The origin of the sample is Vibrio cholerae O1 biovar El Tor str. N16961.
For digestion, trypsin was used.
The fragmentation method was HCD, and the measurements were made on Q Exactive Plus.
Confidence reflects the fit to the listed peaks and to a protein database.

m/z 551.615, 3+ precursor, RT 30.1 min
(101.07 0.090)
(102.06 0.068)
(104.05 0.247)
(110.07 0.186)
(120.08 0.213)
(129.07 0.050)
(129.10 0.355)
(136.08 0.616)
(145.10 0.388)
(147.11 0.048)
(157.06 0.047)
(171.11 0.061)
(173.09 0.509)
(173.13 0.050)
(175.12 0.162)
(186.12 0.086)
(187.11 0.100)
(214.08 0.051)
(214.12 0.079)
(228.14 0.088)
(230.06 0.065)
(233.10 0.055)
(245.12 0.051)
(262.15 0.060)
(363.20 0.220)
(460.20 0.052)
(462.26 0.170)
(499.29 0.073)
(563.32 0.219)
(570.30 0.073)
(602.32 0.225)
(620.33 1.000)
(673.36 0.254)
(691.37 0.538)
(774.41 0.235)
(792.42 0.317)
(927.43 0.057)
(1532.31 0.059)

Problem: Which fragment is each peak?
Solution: 175.12 = y1; 262.15 = y2; 363.20 = y3; 462.26 = y4; 563.32 = y5; 620.33 = y6; 691.37 = y7; 792.42 = y8; 173.09 = b2; 499.29 = b5; 245.12 = y2-NH3; 602.32 = y6-H2O; 673.36 = y7-H2O; 774.41 = y8-H2O; 145.10 = a2; 101.07 = int. AG-CO; 129.07 = int. AG; 186.12 = int. NV-CO; 187.11 = int. VS; 214.12 = int. NV; 228.14 = int. LN; 233.10 = int. MT; 104.05 = immonium M

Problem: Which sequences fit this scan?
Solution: TALNVSGSMTAGTVTSR, 99%

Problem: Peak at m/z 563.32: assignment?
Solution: The annotation at m/z 563.32 is y5, which stands for the last 5 residues (TVTSR), charge 1+.